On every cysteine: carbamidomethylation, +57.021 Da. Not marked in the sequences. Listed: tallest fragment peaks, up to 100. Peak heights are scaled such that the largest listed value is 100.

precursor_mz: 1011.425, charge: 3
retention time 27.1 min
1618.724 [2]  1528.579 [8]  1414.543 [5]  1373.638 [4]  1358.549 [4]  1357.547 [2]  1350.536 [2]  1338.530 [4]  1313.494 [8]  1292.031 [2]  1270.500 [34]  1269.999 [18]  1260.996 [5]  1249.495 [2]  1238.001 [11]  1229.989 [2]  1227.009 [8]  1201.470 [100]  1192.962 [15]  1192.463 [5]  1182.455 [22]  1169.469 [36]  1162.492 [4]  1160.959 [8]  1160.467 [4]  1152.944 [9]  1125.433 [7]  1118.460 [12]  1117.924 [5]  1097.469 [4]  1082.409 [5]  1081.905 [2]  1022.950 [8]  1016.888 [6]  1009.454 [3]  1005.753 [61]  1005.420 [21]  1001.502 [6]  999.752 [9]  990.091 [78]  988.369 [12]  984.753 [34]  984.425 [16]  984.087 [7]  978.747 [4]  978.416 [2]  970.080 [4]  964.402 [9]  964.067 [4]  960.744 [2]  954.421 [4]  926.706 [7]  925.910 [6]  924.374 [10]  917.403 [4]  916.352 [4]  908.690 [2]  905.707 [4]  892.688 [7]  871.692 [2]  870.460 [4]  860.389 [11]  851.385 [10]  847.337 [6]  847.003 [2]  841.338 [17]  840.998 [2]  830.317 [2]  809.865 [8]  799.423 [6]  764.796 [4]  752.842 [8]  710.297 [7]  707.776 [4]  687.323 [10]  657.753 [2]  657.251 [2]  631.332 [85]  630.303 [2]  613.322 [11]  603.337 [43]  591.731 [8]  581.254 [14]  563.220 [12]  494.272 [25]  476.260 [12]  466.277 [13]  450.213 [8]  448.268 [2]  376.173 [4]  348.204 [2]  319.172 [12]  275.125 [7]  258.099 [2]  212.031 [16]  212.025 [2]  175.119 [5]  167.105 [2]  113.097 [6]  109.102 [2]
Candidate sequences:
1. AALTHHPAAMSNGNMNTMGHM[Oxidation]MEMMGSR, probability 98%
Mods: oxidation on M21
Calculated monoisotopic mass: 3031.2472 Da
Protein's organism: Homo sapiens
What each peak is:
m/z 175.119: y1 +R
m/z 319.172: y3 +GS
m/z 450.213: y4 +M
m/z 581.254: y5 +M
m/z 710.297: y6 +E
m/z 841.338: y7 +M
m/z 988.369: y8 +M[Oxidation]
m/z 1125.433: y9 +H
m/z 563.220: y9^2
m/z 1182.455: y10 +G
m/z 591.731: y10^2
m/z 1313.494: y11 +M
m/z 657.251: y11^2
m/z 1414.543: y12 +T
m/z 707.776: y12^2
m/z 1528.579: y13 +N
m/z 764.796: y13^2
m/z 830.317: y14^2 +M
m/z 1081.905: y19^2
m/z 1152.944: y21^2 +AA
m/z 1201.470: y22^2 +P
m/z 1269.999: y23^2 +H
m/z 1338.530: y24^2 +H
m/z 964.067: y26^3 +LT
m/z 494.272: b5
m/z 631.332: b6 +H
m/z 799.423: b8 +PA
m/z 870.460: b9 +A
m/z 1001.502: b10 +M
m/z 630.303: b13^2 +SNG
m/z 1373.638: b14 +N
m/z 687.323: b14^2
m/z 752.842: b15^2 +M
m/z 1618.724: b16 +N
m/z 809.865: b16^2
m/z 860.389: b17^2 +T
m/z 925.910: b18^2 +M
m/z 954.421: b19^2 +G
m/z 1022.950: b20^2 +H
m/z 1292.031: b24^2
m/z 1357.547: b25^2 +M
m/z 924.374: y8-64
m/z 1118.460: y10-64
m/z 1249.495: y11-64
m/z 1350.536: y12-64
m/z 1169.469: y22-64^2
m/z 1192.463: y22-18^2
m/z 1192.962: y22-17^2
m/z 1238.001: y23-64^2
m/z 1260.996: y23-18^2
m/z 476.260: b5-18
m/z 613.322: b6-18
m/z 851.385: b17-18^2
m/z 917.403: b18-17^2
m/z 466.277: a5
m/z 603.337: a6
m/z 990.091: p-64^3
m/z 1005.420: p-18^3
m/z 1005.753: p-17^3
m/z 275.125: int HH
m/z 376.173: int THH
m/z 657.753: y11^2+i
m/z 964.402: y26^3+i
m/z 1082.409: y19^2+i
m/z 1270.500: y23^2+i

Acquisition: The sample was sourced from Homo sapiens. Deep site-specific mapping of SUMO2/3 acceptor lysines in human U2OS cells using a lysine-deficient (K0) SUMO enrichment strategy, with analysis of co-modification by phosphorylation and other PTMs. Replicate preparations in several series were analysed both unfractionated and as peptide fractions. Conditions of this sample: strain: U2OS; material: cells; method: Q Exactive HF; fraction: F6. Cleaved with trypsin. Fragmentation | HCD.